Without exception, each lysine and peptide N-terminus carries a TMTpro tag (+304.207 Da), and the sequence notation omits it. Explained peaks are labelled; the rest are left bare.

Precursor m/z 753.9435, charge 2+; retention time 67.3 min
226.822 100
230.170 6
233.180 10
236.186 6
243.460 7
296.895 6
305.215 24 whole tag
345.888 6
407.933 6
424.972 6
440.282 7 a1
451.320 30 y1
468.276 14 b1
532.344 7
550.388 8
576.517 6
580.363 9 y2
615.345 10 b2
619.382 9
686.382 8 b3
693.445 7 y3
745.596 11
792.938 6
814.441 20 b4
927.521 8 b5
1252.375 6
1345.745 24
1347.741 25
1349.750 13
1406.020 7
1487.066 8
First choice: YFAQIEK
Match confidence: 99%
Competing matches: none close
Modified residues: only the fixed ones
Molecular formula: C59[13C]14H113N11[15N]4O18
Monoisotopic mass: 1505.8739 Da
Precursor error: -1.0 ppm
Intensity explained: 33%
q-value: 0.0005
Source protein: Tetratricopeptide repeat-like domain-containing protein (ybgF, Q6MKC7)
Protein positions: 113-119
Protein's organism: Bdellovibrio bacteriovorus
Observed mass: 1505.872 Da

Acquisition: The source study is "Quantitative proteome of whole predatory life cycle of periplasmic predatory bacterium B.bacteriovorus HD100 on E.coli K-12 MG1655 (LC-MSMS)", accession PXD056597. Organism(s): Bdellovibrio bacteriovorus HD100. Sample details: strain: HD100 and K-12 MG1655; material: cell pellet; genotype: wild type; medium: Ca/HEPES buffer. The digest was prepared with trypsin. MS used: Orbitrap Fusion Lumos.